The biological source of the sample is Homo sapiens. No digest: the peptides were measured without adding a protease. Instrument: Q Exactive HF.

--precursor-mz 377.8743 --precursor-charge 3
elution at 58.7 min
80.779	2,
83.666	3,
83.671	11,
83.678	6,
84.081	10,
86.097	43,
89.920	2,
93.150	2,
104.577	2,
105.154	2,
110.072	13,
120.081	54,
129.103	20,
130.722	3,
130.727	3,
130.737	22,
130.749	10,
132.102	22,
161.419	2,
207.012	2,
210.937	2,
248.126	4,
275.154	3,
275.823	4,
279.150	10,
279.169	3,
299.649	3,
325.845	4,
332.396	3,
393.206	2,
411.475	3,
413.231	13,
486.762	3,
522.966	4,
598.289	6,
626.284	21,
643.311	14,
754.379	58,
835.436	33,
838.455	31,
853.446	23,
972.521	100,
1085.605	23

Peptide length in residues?
9 residues in total.

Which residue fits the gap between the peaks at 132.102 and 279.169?
The gap amounts to 147.067; the matching residue is phenylalanine (F) at residue mass 147.068.

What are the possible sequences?
- HRNSMKVFL (prob. 0.99)

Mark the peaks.
m/z 84.081: immonium K-NH3
m/z 86.097: immonium L/I
m/z 110.072: immonium H
m/z 120.081: immonium F
m/z 132.102: y1
m/z 248.126: b4 2+
m/z 279.169: y2
m/z 598.289: a5
m/z 626.284: b5
m/z 754.379: b6
m/z 835.436: b7-H2O
m/z 838.455: y7
m/z 853.446: b7

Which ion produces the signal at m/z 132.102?
m/z 132.102 is labelled y1, which refers to the last residue (L), charge 1+.

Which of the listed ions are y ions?
y1, y2 and y7.

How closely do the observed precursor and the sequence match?
Theoretical m/z = 377.8746, thus error = -0.7 ppm.